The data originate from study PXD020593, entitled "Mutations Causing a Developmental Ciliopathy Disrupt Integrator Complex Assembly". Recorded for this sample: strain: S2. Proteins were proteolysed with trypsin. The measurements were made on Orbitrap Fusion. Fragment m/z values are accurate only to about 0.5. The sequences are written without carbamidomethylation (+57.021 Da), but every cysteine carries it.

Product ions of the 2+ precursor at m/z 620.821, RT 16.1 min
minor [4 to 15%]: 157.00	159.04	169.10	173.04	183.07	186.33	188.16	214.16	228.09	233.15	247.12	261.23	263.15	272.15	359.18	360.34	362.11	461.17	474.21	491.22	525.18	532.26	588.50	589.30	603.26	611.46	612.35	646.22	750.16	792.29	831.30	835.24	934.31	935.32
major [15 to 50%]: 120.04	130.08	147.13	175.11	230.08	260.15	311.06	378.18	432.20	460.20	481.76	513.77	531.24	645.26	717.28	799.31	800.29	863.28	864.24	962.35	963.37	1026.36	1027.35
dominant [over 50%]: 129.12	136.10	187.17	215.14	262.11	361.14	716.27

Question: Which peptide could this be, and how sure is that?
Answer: TLYM(ox)ANAVVSR [very strong, 99%]

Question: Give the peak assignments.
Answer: imm(Y) at 136.10, y1-H2O+ at 157.00, y1+ at 175.11, a2+ at 187.17, b2+ at 215.14, y2+ at 262.11, y3+ at 361.14, y3+ iso1 at 362.11, b3+ at 378.18, y8++ at 432.20, y4+ at 460.20, y9++ at 513.77, b4+ at 525.18, y5+ at 531.24, y5+ iso1 at 532.26, y6+ at 645.26, y6+ iso1 at 646.22, y7+ at 716.27, y7+ iso1 at 717.28, y8+ at 863.28, y8+ iso1 at 864.24, b9-NH3+ at 962.35, b9-NH3+ iso1 at 963.37, y9+ at 1026.36, y9+ iso1 at 1027.35

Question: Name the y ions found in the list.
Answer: y1, y2, y3, y4, y5, y6, y7, y8 and y9.

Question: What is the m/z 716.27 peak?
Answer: The ion y7+ gives the peak at m/z 716.27; it corresponds to the last 7 residues (ANAVVSR), charge 1+.

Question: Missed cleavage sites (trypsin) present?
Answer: No missed sites.